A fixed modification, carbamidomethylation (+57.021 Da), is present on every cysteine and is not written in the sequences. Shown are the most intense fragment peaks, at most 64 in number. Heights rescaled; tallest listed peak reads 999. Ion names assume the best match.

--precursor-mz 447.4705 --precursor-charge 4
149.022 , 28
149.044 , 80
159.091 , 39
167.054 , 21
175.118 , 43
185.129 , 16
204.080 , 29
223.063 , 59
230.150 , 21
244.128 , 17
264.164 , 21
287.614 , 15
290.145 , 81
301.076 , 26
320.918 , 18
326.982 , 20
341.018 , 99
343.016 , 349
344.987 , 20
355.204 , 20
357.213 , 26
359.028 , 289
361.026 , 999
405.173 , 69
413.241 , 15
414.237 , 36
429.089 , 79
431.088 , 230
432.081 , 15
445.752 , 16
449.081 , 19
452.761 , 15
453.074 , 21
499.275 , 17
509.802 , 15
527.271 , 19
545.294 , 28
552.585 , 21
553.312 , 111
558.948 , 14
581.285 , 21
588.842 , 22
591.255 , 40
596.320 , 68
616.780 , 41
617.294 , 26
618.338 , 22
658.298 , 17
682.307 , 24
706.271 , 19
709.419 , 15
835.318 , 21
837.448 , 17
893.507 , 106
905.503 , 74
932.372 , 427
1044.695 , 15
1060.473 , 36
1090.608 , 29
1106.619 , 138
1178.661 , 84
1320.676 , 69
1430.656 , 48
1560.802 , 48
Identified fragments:
y1+ +R 175.118
y2+ +D 290.145
y3+ +D 405.173
y4+ +W 591.255
y5+ +D 706.271
y6+ +E 835.318
y7+ +P 932.372
y8+ +K 1060.473
y10++ +AT 616.780
y12+ +PT 1430.656
b3+ +IKD 357.213
y4-NH3++ 287.614
y11-H2O++ 658.298
immonium W 159.091
Suggested sequence: IKDPTATKPEDWDDR
Confidence: very strong
Molecular formula: C77H119N21O28; Mass error: -0.3 ppm

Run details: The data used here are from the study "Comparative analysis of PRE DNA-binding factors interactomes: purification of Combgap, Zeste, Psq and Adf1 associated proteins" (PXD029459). The sample was taken from Drosophila melanogaster. The sample: strain: S2 cells; material: nuclear extract; extract: immunoprecipitation eluate. Proteins were cut into peptides with trypsin. Source instrument: Orbitrap Fusion Lumos.